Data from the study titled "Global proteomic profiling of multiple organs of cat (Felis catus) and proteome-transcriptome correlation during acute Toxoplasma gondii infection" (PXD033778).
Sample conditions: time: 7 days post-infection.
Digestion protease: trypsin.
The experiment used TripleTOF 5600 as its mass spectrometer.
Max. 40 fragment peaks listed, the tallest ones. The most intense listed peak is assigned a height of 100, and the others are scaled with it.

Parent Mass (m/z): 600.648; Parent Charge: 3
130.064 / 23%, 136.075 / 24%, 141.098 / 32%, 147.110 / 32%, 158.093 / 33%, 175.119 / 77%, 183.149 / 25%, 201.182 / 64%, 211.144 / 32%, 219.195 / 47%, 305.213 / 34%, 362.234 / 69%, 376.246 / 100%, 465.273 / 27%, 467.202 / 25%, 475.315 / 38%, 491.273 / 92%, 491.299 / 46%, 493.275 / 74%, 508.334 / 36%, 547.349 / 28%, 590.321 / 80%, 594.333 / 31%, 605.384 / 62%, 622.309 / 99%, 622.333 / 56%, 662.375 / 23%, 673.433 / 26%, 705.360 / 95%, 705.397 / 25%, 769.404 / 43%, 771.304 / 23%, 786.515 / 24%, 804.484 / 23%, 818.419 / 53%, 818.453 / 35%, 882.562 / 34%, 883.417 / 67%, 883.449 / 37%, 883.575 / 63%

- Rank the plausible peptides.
  (itraq8)-GMEFNVLDSLNTR [very high, 99%]

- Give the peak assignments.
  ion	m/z
b3	622.31
y6	705.36
y5	590.32
y1	175.12
b2	493.28
b1	362.23
b5	883.42
y7	818.45
intact tag	305.21
y1-NH3	158.09
a3	594.33
a2	465.27

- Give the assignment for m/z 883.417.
  mz=883.417; ion=b5; description=the first 5 residues (GMEFN), charge 1+

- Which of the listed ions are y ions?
  y1, y5, y6 and y7.

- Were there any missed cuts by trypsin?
  None.